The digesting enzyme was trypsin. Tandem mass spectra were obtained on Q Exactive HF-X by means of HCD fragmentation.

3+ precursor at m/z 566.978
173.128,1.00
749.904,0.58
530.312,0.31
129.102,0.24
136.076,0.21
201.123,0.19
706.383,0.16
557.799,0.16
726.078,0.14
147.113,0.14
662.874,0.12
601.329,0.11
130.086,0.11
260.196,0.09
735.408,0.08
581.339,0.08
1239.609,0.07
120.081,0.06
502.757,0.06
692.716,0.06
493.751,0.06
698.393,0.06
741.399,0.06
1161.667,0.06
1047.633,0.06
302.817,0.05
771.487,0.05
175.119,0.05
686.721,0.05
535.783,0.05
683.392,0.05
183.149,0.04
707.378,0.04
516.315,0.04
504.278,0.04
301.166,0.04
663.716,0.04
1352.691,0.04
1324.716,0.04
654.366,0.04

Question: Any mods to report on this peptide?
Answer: No modification to report.

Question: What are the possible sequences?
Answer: SLSSYNYIRVGAQLK, high, 99%

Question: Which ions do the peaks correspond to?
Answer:
- y1-H2O, 129.102
- y1-NH3, 130.086
- immonium Y, 136.076
- y1, 147.113
- a2, 173.128
- b2, 201.123
- y2, 260.196
- y5, 516.315
- y10²⁺, 581.339
- y11-NH3²⁺, 654.366
- y11²⁺, 662.874
- y12²⁺, 706.383
- y13-NH3²⁺, 741.399
- y13²⁺, 749.904
- y7, 771.487
- y9, 1047.633
- y10, 1161.667
- y11, 1324.716

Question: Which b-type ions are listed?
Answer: b2.

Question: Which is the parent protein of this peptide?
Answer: Unconventional myosin-Id (Myo1d, Q5SYD0), residues 224 to 238.